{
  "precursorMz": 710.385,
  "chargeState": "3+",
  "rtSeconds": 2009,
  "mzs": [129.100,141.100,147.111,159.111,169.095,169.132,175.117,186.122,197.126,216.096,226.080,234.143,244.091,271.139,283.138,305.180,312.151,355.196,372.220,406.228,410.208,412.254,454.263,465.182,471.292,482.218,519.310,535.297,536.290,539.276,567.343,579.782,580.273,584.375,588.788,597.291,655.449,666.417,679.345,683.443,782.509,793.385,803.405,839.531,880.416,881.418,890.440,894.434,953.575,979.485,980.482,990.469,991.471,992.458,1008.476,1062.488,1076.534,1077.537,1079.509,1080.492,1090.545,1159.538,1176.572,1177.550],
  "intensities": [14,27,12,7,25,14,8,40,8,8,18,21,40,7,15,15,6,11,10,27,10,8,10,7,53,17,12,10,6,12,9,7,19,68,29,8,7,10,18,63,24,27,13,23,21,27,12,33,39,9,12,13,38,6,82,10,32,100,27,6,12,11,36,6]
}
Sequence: SVK[Carbamidomethyl]VIVVGNPANTNC[Carbamidomethyl]LTASK
Chance of being right: 45%
Competing matches: [Carbamidomethyl]-SVKVIVVGNPANTNC[Carbamidomethyl]LTASK, 30%
Too few site-determining ions to place the modification firmly.
Neutral mass: 2128.133 Da
Explained peaks for the leading candidate:
- y1-H2O, 129.10
- y1, 147.11
- a2, 159.11
- b2-H2O, 169.10
- int NT, 216.10
- y2, 234.14
- int VGN, 271.14
- int NPA, 283.14
- y3, 305.18
- b3-NH3, 355.20
- b3, 372.22
- y4, 406.23
- b4-NH3, 454.26
- b4, 471.29
- y5, 519.31
- b5-NH3, 567.34
- y11-H2O 2+, 579.78
- y11-NH3 2+, 580.27
- b5, 584.38
- y11 2+, 588.79
- a6, 655.45
- b6-NH3, 666.42
- y6, 679.35
- b6, 683.44
- b7, 782.51
- y7, 793.39
- b8, 839.53
- y8, 894.43
- b9, 953.58
- y9-H2O, 990.47
- y9, 1008.48
- y10-NH3, 1062.49
- y10, 1079.51
- y11-NH3, 1159.54
- y11, 1176.57

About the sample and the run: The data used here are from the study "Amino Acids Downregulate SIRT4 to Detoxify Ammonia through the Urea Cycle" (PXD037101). Sample organism: Mus musculus. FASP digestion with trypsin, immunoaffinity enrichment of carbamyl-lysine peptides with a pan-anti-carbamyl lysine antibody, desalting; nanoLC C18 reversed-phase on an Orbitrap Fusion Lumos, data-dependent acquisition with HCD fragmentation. The digestion used trypsin. MS instrument: Orbitrap Fusion Lumos | fragmentation: HCD.